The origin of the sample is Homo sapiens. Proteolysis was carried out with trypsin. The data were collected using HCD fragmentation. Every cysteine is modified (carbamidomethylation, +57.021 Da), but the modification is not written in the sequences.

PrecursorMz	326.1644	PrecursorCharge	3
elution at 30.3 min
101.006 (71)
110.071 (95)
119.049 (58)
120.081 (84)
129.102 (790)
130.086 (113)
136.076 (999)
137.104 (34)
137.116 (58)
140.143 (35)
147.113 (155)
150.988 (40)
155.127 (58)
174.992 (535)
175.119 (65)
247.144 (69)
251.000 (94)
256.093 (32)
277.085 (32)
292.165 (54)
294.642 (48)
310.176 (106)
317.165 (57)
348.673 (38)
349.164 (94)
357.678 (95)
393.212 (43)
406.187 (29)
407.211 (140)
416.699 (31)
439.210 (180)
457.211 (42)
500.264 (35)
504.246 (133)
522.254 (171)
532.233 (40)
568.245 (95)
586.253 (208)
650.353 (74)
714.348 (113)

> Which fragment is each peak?
147.113  y1
310.176  y2
457.211  y3
586.253  y4
714.348  y5
357.678  y5++
439.210  y6++
129.102  y1-H2O
130.086  y1-NH3
292.165  y2-H2O
393.212  y3-CH4SO
522.254  y4-CH4SO
568.245  y4-H2O
650.353  y5-CH4SO
348.673  y5-H2O++
349.164  y5-NH3++
407.211  y6-CH4SO++
277.085  internal EM(ox)
136.076  imm. Y

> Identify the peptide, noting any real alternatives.
VYKEM(ox)YK
Certainty: 99%

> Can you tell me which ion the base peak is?
It is imm. Y at m/z 136.076: the immonium ion of tyrosine.